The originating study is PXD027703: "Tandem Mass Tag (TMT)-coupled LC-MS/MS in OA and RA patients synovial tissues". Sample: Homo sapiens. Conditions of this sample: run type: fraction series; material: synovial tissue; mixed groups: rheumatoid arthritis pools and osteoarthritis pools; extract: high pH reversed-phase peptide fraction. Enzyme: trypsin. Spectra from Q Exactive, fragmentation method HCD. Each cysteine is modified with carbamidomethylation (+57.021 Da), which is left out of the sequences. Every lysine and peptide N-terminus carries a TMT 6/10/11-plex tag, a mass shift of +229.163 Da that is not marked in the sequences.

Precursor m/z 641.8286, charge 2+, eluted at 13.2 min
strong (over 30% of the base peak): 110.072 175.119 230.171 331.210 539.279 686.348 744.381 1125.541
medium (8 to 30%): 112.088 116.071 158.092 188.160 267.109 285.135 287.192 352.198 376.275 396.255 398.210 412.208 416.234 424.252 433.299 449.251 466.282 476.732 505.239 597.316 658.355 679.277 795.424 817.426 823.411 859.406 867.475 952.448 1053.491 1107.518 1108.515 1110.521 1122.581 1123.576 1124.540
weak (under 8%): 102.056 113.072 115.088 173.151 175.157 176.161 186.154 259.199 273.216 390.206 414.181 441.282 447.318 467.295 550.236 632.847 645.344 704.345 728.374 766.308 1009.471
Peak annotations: 175.119: y1 +R | 331.210: y3 +GV | 597.316: y5 +HE | 744.381: y6 +F | 859.406: y7 +D | 287.192: b1 +G | 424.252: b2 +H | 539.279: b3 +D | 686.348: b4 +F | 823.411: b5 +H | 412.208: b5(2+) | 952.448: b6 +E | 476.732: b6(2+) | 1009.471: b7 +G | 505.239: b7(2+) | 158.092: y1-NH3 | 259.199: a1 | 396.255: a2 | 658.355: a4 | 267.109: internal HE | 285.135: internal FH | 414.181: internal FHE | 102.056: immonium E | 110.072: immonium H | 112.088: immonium R-NH3 | 230.171: intact tag
Ranking: {"GHDFHEGVR": "confident"}
PTMs: only the fixed ones
Formula: C53[13C]4H84N17[15N]O16
Precursor error: +0.7 ppm
Explained intensity: 63%
Cleavages seen: 8 of 8
Neutral mass: 1281.643 Da